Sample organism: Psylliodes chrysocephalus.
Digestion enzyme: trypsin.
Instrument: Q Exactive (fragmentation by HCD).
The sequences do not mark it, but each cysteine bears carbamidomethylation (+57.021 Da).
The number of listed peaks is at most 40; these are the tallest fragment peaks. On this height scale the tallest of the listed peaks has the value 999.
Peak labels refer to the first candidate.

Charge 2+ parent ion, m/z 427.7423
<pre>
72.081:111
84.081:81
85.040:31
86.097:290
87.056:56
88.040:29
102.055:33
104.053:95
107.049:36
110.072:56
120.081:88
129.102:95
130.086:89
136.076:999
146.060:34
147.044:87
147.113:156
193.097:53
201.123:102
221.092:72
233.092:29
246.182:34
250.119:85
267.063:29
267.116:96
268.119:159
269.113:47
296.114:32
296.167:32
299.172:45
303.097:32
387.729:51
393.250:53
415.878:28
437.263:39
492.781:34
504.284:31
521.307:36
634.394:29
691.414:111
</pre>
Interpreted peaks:
| m/z | ion |
|---|---|
| 147.113 | y1 +K |
| 246.182 | y2 +V |
| 393.250 | y3 +F |
| 521.307 | y4 +Q |
| 634.394 | y5 +I |
| 691.414 | y6 +G |
| 221.092 | b2 +YG |
| 129.102 | y1-H2O |
| 130.086 | y1-NH3 |
| 504.284 | y4-NH3 |
| 193.097 | a2 |
| 299.172 | internal-GIQ |
| 72.081 | imm(V) |
| 84.081 | imm(K-NH3) |
| 86.097 | imm(L/I) |
| 120.081 | imm(F) |
| 136.076 | imm(Y) |
Top candidate: YGIQFVK (confidence 0.99)
Molecular formula: C42H63N9O10; Precursor error: +0.3 ppm; Intensity explained: 65%; Cleavages seen: 6 of 6; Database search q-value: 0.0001; Protein's organism: Psylliodes chrysocephalus; Residues whose order the peaks leave open: none